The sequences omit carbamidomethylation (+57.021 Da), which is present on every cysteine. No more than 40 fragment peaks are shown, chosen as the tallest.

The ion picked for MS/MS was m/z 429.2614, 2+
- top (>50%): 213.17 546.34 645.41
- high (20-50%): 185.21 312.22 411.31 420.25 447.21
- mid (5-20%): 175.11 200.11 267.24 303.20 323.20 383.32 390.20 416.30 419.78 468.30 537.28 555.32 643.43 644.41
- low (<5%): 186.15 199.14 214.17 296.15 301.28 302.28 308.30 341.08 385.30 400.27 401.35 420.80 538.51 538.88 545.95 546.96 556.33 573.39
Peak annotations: 175.11 -> y1; 185.21 -> a2; 213.17 -> b2; 303.20 -> y3; 312.22 -> b3; 323.20 -> y7++; 383.32 -> a4; 390.20 -> y4; 411.31 -> b4; 420.25 -> precursor-H2O++; 447.21 -> y5; 468.30 -> b5; 537.28 -> b6-H2O; 546.34 -> y6; 555.32 -> b6; 556.33 -> b6 M+1; 645.41 -> y7
Candidate: VLVVGSGAR
How sure: 0.99
Lower-ranked matches: n/a
Mods: none
Calculated monoisotopic mass: 856.5131 Da
Precursor mass error: -5.6 ppm
Bond coverage: 6 of 8
Organism: Prymnesium parvum
Precursor neutral mass: 856.508 Da

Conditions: Derived from Prymnesium parvum. The digestion used trypsin. Instrument: Orbitrap Fusion; fragmentation: CID. Fragment masses are of low resolution, good to about 0.5 m/z.